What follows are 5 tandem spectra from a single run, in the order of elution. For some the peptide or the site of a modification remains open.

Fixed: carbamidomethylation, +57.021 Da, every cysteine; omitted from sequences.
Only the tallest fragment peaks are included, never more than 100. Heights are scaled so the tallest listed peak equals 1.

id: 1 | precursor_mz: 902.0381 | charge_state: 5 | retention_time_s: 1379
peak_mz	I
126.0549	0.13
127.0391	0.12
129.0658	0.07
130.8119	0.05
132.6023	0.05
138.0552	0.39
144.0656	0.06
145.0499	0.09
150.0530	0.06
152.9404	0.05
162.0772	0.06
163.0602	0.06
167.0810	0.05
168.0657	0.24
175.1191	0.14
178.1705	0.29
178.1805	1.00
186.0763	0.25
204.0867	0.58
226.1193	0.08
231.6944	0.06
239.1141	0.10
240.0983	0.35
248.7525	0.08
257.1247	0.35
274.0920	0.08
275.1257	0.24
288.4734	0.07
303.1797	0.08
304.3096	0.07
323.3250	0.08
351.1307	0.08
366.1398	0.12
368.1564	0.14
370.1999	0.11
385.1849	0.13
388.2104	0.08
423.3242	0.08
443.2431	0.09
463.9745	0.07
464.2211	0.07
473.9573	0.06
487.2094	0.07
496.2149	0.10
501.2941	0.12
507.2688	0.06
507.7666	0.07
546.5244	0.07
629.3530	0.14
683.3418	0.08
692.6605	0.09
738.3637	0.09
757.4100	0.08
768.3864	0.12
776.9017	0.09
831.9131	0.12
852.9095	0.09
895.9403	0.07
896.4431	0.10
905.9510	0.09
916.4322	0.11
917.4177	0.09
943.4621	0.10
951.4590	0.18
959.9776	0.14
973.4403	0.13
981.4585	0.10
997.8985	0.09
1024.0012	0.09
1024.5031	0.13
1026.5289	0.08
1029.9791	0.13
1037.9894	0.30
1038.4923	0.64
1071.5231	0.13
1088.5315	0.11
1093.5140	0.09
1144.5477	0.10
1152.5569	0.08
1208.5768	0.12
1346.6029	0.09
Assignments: y1 = 175.12, b2 = 275.13, y2 = 303.18, b3-H2O = 370.20, int QQQ = 385.18, b3 = 388.21, b7++ = 443.24, b4 = 501.29, b8++ = 507.27, b8++ isotope = 507.77, b5 = 629.35, b16+++ = 683.34, b6 = 757.41, b13++ = 831.91, b14++ = 895.94, b14++ isotope = 896.44, y14-NH3++ = 916.43, y7 = 943.46, b15-NH3++ = 951.46, b15++ = 959.98, b16++ = 1024.50, y8 = 1071.52, b17++ = 1088.53, b18++ = 1152.56, y9 = 1208.58
Candidates, best first:
  HHLLQQQQQQQHQQQQ[+0.9840]QQQPQQQQQQHQQQQQQQR as its M+1 isotope (confidence 10%)
  HHLLQQQQQQQHQQQQQQQPQ[+0.9840]QQQQQHQQQQQQQR as its M+1 isotope (confidence 10%)
  HHLLQQQQQQQHQQQQ[+0.9840]QQQPQQQQQ[+0.9840]QHQQQQQQQR (confidence 10%)
  HHLLQQQQQQQHQQQQ[+0.9840]QQQPQQQ[+0.9840]QQQHQQQQQQQR (confidence 10%)

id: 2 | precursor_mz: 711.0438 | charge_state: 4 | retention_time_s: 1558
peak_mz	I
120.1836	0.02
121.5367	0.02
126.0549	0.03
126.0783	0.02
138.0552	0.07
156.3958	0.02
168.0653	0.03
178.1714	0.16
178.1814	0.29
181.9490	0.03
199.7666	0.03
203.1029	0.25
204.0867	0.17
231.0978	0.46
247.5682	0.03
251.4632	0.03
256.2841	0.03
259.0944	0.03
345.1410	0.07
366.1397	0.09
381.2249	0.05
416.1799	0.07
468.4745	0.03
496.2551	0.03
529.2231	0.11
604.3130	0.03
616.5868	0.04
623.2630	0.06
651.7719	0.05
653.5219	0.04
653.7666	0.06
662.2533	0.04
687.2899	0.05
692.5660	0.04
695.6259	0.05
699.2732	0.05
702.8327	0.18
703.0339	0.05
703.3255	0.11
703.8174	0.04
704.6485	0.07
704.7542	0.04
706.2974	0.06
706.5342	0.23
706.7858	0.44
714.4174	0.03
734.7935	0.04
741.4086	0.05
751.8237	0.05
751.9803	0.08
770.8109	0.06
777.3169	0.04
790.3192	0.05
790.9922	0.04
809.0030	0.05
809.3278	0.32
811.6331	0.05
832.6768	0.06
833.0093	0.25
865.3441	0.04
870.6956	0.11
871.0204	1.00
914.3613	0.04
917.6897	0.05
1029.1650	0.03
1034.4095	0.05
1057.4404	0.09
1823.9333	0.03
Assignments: a2 = 203.10, b2 = 231.10, b3 = 345.14, y3 = 381.22, b4 = 416.18, y4 = 496.26, y9-NH3++ = 529.22, y12++ = 623.26, y13++ = 651.77, y30++++ = 653.52, y30++++ isotope = 653.77, b16-NH3++ = 662.25, y14++ = 687.29, b17++ = 699.27, parent-H2O++++ = 706.53, parent-NH3++++ = 706.79, b18++ = 734.79, y26+++ = 751.98, y27+++ = 790.32, y28+++ = 809.33, y29+++ = 833.01, y30+++ = 871.02, b26++ = 1034.41, y9-NH3 = 1057.44
Candidates, best first:
  TENAGDQ[+0.9840]HGGGGGGGSGAAGGGGGENYDDPHK (confidence 55%)
  TENAGDQHGGGGGGGSGAAGGGGGENYDDPHK as its M+1 isotope (confidence 15%)
Deamidation and a 13C precursor both add about 1 Da.

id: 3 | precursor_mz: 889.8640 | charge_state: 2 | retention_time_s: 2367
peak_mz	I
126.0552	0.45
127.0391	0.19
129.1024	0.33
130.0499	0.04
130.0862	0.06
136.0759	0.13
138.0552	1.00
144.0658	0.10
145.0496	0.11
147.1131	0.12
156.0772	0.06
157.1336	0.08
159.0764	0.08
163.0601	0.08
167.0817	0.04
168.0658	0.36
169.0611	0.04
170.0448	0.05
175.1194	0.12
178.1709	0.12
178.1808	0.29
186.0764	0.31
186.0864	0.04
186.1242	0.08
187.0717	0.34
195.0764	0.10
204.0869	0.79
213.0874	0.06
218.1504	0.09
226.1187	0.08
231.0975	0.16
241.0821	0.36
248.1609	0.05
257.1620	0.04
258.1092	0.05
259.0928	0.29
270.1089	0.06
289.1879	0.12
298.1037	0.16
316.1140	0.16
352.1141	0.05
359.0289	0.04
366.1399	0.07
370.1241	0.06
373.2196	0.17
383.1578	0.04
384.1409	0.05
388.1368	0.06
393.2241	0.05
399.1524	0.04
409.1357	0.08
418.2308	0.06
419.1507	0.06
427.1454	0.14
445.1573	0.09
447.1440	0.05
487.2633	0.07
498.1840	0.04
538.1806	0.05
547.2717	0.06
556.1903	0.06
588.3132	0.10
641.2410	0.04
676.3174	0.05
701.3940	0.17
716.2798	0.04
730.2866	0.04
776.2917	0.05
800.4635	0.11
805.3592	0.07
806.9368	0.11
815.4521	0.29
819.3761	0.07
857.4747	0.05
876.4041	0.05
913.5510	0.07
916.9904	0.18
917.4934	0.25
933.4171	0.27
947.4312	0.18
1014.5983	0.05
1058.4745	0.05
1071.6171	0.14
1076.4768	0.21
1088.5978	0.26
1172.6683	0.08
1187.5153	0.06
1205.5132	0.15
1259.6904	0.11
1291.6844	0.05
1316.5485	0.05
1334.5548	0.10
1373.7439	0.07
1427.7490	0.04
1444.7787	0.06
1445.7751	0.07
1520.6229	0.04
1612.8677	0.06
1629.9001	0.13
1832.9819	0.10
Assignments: y1-H2O = 129.10, y1-NH3 = 130.09, y1 = 147.11, y2 = 218.15, a2 = 231.10, b2-H2O = 241.08, int GAE = 258.11, b2 = 259.09, y3 = 289.19, b3-H2O = 298.10, b3 = 316.11, int EEE-H2O = 370.12, int EEE = 388.14, y4 = 418.23, b4-H2O = 427.15, b4 = 445.16, y5 = 547.27, b5-H2O = 556.19, y6 = 676.32, y7 = 805.36, y8 = 876.40, y9 = 933.42, y10-H2O = 1058.47, y10 = 1076.48, y11-H2O = 1187.52, y11 = 1205.51, y12-H2O = 1316.55, y12 = 1334.55, y14 = 1520.62
Candidates, best first:
  EEGEEEE[+14.0157]GAEEEEAAK (confidence 75%)
  EEGEEEEGAE[+14.0157]EEEAAK (confidence 10%)
Localization is not certain.

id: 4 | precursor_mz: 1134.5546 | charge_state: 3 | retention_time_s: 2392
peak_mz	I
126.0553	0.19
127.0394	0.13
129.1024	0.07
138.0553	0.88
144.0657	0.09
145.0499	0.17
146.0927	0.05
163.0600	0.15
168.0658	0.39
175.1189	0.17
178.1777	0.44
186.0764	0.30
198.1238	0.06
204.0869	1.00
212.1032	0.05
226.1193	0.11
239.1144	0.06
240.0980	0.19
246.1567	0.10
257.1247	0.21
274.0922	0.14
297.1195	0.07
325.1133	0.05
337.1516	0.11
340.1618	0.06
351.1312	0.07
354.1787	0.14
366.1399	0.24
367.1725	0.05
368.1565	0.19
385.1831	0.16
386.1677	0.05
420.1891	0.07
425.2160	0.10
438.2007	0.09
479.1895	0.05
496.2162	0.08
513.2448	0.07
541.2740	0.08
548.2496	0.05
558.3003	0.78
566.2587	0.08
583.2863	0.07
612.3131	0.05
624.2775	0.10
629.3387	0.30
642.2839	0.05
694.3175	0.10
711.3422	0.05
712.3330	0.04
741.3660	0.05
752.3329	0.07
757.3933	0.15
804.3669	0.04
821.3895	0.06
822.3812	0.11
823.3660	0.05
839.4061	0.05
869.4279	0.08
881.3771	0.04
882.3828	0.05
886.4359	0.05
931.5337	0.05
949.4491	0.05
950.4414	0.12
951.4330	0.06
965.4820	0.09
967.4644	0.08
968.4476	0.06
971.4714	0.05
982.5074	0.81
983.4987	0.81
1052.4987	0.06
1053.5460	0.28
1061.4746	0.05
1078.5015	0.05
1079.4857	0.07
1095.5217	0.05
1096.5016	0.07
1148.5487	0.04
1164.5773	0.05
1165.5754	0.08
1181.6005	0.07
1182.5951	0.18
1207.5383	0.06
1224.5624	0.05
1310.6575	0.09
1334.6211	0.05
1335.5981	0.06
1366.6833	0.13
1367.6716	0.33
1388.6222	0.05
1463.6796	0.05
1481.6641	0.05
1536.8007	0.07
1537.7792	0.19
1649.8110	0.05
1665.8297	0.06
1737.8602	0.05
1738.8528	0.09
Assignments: y1 = 175.12, a2 = 198.12, b2 = 226.12, y2 = 246.16, b3-NH3 = 337.15, b3 = 354.18, int QQQ = 385.18, int QQQ[+0.9840] = 386.17, int APQQ = 425.22, b4-NH3 = 438.20, int QQQQ = 513.24, y5-NH3 = 541.27, y5 = 558.30, b5-NH3 = 566.26, b5 = 583.29, y6-NH3 = 612.31, y6 = 629.34, b6-NH3 = 694.32, b6 = 711.34, y7 = 757.39, b7-H2O = 821.39, b7-NH3 = 822.38, b7 = 839.41, b8-H2O = 949.45, b8-NH3 = 950.44, y9-NH3 = 965.48, b8 = 967.46, y9 = 982.51, y10 = 1053.55, b9-H2O = 1078.50, b9-NH3 = 1079.49, b9 = 1096.50, y11-H2O = 1164.58, y11-NH3 = 1165.58, y11 = 1182.60, b10-NH3 = 1207.54, b10 = 1224.56, y12 = 1310.66, b11-H2O = 1334.62, b11-NH3 = 1335.60, y13 = 1367.67, y15 = 1537.78, y16 = 1665.83
Candidates, best first:
  QPQTQQQQQ[+0.9840]QQQQQQGLGQQ[+0.9840]APQQAPSQAR (confidence 45%)
  QPQTQQQQ[+0.9840]QQQQQQQGLGQQ[+0.9840]APQQAPSQAR (confidence 15%)
  QPQTQQQQQQ[+0.9840]QQQQQGLGQQ[+0.9840]APQQAPSQAR (confidence 15%)
  QPQTQQQQQ[+0.9840]QQQQQQGLGQ[+0.9840]QAPQQAPSQAR (confidence 15%)
Localization is not certain.

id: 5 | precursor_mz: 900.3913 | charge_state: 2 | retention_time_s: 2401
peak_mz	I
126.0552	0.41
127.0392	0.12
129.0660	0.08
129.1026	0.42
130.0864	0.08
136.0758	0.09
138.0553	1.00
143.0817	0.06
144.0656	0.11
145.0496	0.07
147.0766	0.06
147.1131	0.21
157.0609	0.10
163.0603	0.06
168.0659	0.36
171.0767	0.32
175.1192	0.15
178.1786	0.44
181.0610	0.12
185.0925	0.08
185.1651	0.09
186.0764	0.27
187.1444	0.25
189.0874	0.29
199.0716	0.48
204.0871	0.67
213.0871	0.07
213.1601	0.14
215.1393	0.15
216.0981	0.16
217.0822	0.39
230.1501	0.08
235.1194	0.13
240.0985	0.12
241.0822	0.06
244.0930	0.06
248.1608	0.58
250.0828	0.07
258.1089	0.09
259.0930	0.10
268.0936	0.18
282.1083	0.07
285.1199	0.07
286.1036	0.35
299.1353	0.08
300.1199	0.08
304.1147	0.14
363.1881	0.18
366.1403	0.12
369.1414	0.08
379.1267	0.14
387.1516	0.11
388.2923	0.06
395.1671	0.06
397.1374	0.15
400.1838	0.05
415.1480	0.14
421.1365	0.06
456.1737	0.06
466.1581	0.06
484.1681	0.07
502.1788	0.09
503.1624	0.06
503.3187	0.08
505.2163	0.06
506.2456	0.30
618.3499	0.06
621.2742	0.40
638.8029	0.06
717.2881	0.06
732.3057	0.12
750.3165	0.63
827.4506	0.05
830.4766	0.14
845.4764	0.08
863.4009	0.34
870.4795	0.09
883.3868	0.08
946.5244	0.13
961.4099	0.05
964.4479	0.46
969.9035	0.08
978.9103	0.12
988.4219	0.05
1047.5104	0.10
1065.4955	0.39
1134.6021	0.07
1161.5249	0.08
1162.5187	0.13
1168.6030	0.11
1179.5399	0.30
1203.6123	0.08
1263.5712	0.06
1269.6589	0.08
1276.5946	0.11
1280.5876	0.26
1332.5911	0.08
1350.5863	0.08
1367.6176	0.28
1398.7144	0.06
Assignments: y1-H2O = 129.10, y1-NH3 = 130.09, y1 = 147.11, int TI-CO = 187.14, a2 = 189.09, b2-H2O = 199.07, int TI = 215.14, int TN = 216.10, b2 = 217.08, y2-H2O = 230.15, int DE[+14.0157]-H2O = 241.08, y2 = 248.16, int DE[+14.0157] = 259.09, b3-H2O = 286.10, b3 = 304.11, y3 = 363.19, b4-H2O = 415.15, b5-H2O = 502.18, int EDE[+14.0157]D = 503.16, y4 = 506.25, y5 = 621.27, y6-H2O = 732.31, y6 = 750.32, y7 = 863.40, y8 = 964.45, y9 = 1065.50, y10-H2O = 1161.52, y10-NH3 = 1162.52, y10 = 1179.54, y11-NH3 = 1263.57, y11 = 1280.59, y12-NH3 = 1350.59, y12 = 1367.62
Candidates, best first:
  ESSESTNTTIEDE[+14.0157]DTK (confidence 85%)
Modifications: methylation on E13
Error: +4.9 ppm
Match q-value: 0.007

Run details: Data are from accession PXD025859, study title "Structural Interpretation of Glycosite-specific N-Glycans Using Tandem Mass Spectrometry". Proteins reduced (DTT), alkylated (iodoacetamide), trypsin digested twice, desalted on C18/HLB; intact glycopeptides enriched by Oasis MAX and/or ZIC-HILIC in different orders; some treated with exoglycosidases; LC-MS/MS on Orbitrap Fusion Lumos with stepped collision energy. Proteolytic enzyme: trypsin. Measured on Orbitrap Fusion Lumos (HCD).